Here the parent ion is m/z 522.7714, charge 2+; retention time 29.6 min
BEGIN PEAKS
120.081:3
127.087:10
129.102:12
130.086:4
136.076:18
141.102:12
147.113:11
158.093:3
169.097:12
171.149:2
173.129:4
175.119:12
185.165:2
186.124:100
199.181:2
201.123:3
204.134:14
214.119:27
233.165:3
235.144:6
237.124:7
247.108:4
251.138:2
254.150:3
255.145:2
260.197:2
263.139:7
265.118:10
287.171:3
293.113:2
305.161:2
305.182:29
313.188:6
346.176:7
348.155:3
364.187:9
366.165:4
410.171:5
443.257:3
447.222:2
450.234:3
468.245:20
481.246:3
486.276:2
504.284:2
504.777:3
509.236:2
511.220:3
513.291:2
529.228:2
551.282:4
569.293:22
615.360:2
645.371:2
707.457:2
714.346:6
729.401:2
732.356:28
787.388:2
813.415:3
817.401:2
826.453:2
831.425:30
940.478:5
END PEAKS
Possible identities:
- NVVYTYTGK (99%)
Modifications: none; Formula: C48H73N11O15; Calculated mass: 1043.5288 Da; Source protein: Cleavage and polyadenylation specificity factor subunit 6 (CPSF6, Q16630); Protein positions: 71-79; Taxon: Homo sapiens; Neutral mass: 1043.528 Da; Order taken from the database: N1-V2
Fragment matches:
147.113 y1
204.134 y2
305.182 y3
468.245 y4
569.293 y5
732.356 y6
831.425 y7
214.119 b2
313.188 b3
129.102 y1-H2O
130.086 y1-NH3
287.171 y3-H2O
450.234 y4-H2O
551.282 y5-H2O
714.346 y6-H2O
813.415 y7-H2O
186.124 a2
235.144 int(VY-CO)
237.124 int(YT-CO)
247.108 int(YT-H2O)
263.139 int(VY)
265.118 int(YT)
346.176 int(VYT-H2O)
348.155 int(TYT-H2O)
364.187 int(VYT)
366.165 int(TYT)
529.228 int(YTYT)
136.076 imm(Y)

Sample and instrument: Sample organism: Homo sapiens. Ions fragmented via HCD.